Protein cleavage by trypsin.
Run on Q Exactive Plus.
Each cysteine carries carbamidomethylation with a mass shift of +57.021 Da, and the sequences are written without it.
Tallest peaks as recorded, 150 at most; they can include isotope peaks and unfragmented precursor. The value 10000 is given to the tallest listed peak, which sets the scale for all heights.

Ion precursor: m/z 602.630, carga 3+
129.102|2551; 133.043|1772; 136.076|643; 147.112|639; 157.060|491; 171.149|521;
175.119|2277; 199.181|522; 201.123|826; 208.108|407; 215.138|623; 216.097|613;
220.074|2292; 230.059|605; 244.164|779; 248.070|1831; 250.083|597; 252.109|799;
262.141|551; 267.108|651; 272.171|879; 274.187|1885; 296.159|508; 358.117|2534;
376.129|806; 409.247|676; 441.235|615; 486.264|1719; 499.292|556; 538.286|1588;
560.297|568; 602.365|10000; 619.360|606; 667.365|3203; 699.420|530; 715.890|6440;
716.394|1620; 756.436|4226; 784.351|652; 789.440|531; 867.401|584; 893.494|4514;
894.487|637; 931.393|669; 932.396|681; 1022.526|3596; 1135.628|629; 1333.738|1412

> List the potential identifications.
CSQPPTIEHGSINLPR
Confidence: very likely

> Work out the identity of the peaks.
a1 133.043
y1 175.119
internal SI 201.123
internal TI 215.138
internal SQ 216.097
a2 220.074
b2-H2O 230.059
b2 248.070
internal EH 267.108
y2 272.171
internal PPT 296.159
b3-H2O 358.117
b3 376.129
internal PPTI 409.247
internal PTIE 441.235
y4 499.292
internal PPTIE 538.286
y12++ 667.365
y6 699.420
y13++ 715.890
y13++ isotope 716.394
y7 756.436
b7 784.351
y8 893.494
y9 1022.526
y10 1135.628
y12 1333.738

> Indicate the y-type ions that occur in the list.
y1, y2, y4, y6, y7, y8, y9, y10, y12 and y13.